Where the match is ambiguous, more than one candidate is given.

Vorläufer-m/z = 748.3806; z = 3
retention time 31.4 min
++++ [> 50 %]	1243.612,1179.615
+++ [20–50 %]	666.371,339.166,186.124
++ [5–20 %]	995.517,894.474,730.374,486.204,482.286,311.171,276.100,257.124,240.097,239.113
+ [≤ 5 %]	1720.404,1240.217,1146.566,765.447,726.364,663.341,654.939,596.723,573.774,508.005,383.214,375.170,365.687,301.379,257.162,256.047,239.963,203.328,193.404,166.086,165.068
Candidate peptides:
- QQVM(ox)QIAGKPSTEVTM(ox)VHAR | 90%
Modified residues: oxidation on M4 and oxidation on M16
Formula: C93H159N29O31S2
Theoretical neutral mass: 2242.1198 Da
Precursor mass error: +0.1 ppm
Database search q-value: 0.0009
Residues the ladder does not order: V3-K9, S11-V14, T15-M16, H18-R20
Fragment matches: 186.124 internal-GK, 239.113 b2-H2O, 240.097 b2-NH3, 257.124 b2, 257.162 internal-AGK, 276.100 internal-M(ox)Q, 339.166 b3-NH3, 365.687 y6²⁺, 375.170 internal-QVM(ox), 383.214 y3, 482.286 y4, 486.204 b4-NH3, 573.774 y10²⁺, 666.371 y6-CH4SO, 726.364 b6-H2O, 730.374 y6, 894.474 y8-CH4SO, 1146.566 y10, 1179.615 y11-CH4SO, 1243.612 y11

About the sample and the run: The digestion used trypsin.